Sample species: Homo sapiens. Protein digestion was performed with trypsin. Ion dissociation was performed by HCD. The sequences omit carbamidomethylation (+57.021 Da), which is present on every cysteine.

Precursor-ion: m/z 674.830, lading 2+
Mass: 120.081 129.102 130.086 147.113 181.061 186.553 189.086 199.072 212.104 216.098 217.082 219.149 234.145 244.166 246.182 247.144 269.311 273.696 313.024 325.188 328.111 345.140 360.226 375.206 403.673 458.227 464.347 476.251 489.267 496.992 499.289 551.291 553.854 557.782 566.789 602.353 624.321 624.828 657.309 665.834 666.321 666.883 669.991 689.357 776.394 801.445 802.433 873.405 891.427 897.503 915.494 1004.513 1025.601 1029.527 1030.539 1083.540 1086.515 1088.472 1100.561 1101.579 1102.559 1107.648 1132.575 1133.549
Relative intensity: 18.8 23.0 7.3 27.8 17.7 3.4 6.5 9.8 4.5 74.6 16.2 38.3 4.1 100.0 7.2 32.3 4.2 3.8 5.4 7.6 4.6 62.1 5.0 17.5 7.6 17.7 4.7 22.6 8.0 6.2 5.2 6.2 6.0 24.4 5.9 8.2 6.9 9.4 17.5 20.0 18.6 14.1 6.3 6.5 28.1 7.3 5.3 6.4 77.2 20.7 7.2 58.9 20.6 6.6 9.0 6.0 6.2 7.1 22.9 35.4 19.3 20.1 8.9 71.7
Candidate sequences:
#1 SQQ[Deamidated]LDSNVTMPK	0.50
#2 SQ[Deamidated]QLDSNVTMPK	0.40
From protein: Gem-associated protein 2 (GEMIN2, O14893); Residues: 126-137; Organism: Homo sapiens
Matched peaks for the first candidate: 129.102 -> y1-H2O | 130.086 -> y1-NH3 | 147.113 -> y1 | 199.072 -> b2-NH3 | 216.098 -> b2 | 244.166 -> y2 | 328.111 -> b3-NH3 | 345.140 -> b3 | 375.206 -> y3 | 458.227 -> b4 | 476.251 -> y4 | 666.321 -> precursor-NH3++ | 689.357 -> y6 | 776.394 -> y7 | 873.405 -> b8 | 891.427 -> y8 | 1004.513 -> y9 | 1088.472 -> b10-NH3 | 1133.549 -> y10